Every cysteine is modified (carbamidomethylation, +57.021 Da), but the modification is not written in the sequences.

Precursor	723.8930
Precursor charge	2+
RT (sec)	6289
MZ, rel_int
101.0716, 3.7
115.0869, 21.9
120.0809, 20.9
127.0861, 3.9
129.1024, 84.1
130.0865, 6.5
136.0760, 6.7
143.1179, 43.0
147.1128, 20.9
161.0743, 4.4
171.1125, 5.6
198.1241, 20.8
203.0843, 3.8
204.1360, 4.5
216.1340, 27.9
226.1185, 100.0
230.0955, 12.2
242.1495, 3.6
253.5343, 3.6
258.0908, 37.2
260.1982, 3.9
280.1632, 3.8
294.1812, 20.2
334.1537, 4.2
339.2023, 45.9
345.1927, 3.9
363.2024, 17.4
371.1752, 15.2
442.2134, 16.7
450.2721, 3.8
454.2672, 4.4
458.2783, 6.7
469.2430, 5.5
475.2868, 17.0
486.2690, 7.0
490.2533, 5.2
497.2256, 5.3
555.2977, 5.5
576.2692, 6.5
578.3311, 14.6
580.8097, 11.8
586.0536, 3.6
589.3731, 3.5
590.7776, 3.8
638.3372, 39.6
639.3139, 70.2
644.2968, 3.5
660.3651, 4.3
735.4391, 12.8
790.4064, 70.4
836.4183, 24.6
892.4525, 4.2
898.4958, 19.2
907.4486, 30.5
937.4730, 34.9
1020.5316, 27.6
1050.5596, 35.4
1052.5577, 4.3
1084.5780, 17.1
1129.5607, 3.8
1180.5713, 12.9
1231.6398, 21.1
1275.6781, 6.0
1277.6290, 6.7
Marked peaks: [(147.1128, "y1 +K"), (260.1982, "y2 +L"), (475.2868, "y4 +SQ"), (735.4391, "y6 +FI"), (898.4958, "y7 +Y"), (1084.5780, "y8 +W"), (1231.6398, "y9 +F"), (216.1340, "b2 +SK"), (363.2024, "b3 +F"), (129.1024, "y1-H2O"), (130.0865, "y1-NH3"), (198.1241, "b2-H2O"), (345.1927, "b3-H2O"), (101.0716, "immonium Q"), (120.0809, "immonium F"), (136.0760, "immonium Y")]
Call: SKFWYFISQLK, almost certain
Formula: C73H103N15O16; Theoretical neutral mass: 1445.7707 Da; Precursor error: +0.5 ppm; Share of listed intensity explained: 27%; Backbone bonds with an ion: 7 of 10; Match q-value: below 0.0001; Protein: 60S ribosomal protein L18a (NEMVEDRAFT_v1g163400, A7RW50); Position in protein: 42-52

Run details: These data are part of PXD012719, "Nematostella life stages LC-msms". The sample under study is from Nematostella vectensis. Cleaved with trypsin. How were the spectra acquired? On Q Exactive, using HCD.